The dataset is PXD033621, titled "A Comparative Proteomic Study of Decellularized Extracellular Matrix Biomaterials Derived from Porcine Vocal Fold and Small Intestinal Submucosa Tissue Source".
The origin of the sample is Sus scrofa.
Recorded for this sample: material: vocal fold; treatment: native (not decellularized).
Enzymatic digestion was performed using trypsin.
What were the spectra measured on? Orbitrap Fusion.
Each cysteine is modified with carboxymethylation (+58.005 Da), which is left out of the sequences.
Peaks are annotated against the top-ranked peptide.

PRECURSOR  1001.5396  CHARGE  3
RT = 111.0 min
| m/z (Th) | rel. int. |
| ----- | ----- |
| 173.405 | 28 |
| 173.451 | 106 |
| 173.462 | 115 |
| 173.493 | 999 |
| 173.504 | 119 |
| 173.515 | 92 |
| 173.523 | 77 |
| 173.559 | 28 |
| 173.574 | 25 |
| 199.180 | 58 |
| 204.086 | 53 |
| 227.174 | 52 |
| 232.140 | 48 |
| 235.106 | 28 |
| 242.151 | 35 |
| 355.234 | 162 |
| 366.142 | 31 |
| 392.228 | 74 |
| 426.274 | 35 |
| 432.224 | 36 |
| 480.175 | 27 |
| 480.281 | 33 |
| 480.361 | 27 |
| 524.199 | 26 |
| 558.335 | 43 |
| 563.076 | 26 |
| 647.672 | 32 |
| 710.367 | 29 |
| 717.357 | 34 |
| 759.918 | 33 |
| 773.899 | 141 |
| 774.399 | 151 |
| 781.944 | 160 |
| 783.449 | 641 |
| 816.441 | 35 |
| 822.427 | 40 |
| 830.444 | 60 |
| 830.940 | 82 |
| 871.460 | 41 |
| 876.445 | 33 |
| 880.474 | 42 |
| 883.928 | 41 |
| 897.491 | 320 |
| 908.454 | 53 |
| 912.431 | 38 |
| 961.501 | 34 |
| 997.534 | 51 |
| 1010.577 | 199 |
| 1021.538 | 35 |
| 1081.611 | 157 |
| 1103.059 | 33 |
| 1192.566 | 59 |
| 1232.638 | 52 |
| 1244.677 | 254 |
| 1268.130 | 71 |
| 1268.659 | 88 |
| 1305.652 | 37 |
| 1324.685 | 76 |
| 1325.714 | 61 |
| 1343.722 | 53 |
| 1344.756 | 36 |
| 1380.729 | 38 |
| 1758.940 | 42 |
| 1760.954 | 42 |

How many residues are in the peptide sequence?
Number of residues: 27.

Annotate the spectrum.
y2+ +GR at 232.140, y5+ +NVL at 558.335, y7+ +PQ at 783.449, y7++ at 392.228, y8+ +N at 897.491, y9+ +L at 1010.577, y10+ +A at 1081.611, y11+ +Y at 1244.677, y22++ at 1232.638, y24++ +IA at 1324.685, b2+ +IL at 227.174, b3+ +Q at 355.234, b14++ at 773.899, b15++ +L at 830.444, b16+ +V at 1758.940, b17++ +Y at 961.501, y8-NH3+ at 880.474, b8-NH3+ at 822.427, b16-NH3++ at 871.460, a2+ at 199.180, internal YA at 235.106, internal LQ at 242.151, internal LQIA at 426.274, b14++ isotope at 774.399, b15++ isotope at 830.940

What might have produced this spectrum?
{"ILQIANEGAIHQEELVYALNPQNVLGR": "99%"}

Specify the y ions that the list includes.
y2, y5, y7, y8, y9, y10, y11, y22 and y24.

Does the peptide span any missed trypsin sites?
There are none.